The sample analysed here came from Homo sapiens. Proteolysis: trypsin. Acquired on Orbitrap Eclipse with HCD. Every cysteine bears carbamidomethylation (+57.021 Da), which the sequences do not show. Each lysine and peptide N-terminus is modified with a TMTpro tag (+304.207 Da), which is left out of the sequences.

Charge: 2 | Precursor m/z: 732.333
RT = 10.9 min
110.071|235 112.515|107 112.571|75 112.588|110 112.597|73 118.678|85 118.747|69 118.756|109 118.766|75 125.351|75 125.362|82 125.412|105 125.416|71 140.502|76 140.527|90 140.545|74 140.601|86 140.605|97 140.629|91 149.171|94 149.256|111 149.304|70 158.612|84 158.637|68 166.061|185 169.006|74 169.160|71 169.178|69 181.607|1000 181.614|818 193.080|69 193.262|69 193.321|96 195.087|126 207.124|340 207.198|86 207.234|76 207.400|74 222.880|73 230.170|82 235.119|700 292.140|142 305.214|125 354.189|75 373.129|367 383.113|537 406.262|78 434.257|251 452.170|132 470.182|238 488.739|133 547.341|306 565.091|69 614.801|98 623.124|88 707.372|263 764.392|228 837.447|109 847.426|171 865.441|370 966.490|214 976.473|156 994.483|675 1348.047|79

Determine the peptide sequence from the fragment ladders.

For the precursor at m/z 732.333 in charge state 2+, the neutral mass is 1462.651 Da.

Series: b; read from: N-terminus; start: a proton (1.007):
b1 434.257: +433.250 = E with the terminal +304.21
b2 547.341: +113.084 = L/I
b3 707.372: +160.031 = C(+57.02)
b4 764.392: +57.020 = G
b5 865.441: +101.049 = T
b6 994.483: +129.042 = E
From: last b ion; to: whole peptide (MH+ - H2O); difference: 451.17 = a gap that this step does not resolve

These singly charged ions give only part of the sequence: ELCGTE<gap 451.17>. L = Leu or Ile.

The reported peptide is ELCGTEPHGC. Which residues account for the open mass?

451.17 Da is PHGC[Carbamidomethyl], whose residues add up to 451.164.
Calculated mass 1462.651 Da; observed 1462.651 Da.

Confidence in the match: very strong, 99%
Labelled peaks: 373.129 y3, 470.182 y4, 434.257 b1, 547.341 b2, 707.372 b3, 764.392 b4, 865.441 b5, 994.483 b6, 614.801 b8++, 452.170 y4-H2O, 847.426 b5-H2O, 976.473 b6-H2O, 406.262 a1, 837.447 a5, 966.490 a6, 292.140 int PHG, 110.071 immonium H, 305.214 cleaved tag